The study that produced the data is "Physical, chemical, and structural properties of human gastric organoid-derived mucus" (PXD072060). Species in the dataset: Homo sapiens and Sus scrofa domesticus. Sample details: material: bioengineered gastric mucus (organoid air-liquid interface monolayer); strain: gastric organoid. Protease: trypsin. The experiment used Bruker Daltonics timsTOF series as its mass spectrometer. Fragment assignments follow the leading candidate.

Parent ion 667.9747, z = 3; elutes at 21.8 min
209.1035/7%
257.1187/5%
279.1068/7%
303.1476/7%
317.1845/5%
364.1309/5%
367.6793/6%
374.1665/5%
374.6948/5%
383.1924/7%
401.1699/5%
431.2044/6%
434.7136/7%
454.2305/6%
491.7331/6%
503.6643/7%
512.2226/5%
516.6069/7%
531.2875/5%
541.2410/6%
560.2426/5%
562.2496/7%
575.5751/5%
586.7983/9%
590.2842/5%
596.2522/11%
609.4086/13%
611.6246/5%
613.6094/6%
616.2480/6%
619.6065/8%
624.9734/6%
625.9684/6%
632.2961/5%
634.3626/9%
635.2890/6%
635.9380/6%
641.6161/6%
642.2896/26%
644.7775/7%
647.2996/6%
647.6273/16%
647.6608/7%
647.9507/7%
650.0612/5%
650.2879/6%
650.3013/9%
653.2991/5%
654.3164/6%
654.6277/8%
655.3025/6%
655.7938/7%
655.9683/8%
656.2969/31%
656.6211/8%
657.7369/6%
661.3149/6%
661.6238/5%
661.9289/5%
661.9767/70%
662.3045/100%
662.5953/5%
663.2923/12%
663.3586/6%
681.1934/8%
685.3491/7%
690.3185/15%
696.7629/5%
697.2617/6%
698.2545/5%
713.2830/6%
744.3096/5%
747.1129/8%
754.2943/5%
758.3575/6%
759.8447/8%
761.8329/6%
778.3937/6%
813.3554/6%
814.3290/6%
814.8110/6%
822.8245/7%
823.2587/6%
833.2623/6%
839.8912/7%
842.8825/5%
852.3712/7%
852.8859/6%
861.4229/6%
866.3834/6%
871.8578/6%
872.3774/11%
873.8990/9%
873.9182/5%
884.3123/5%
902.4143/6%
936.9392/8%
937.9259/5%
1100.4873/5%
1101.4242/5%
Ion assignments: nothing assigned
Peptide candidates: unknown
Measured neutral mass: 2000.902 Da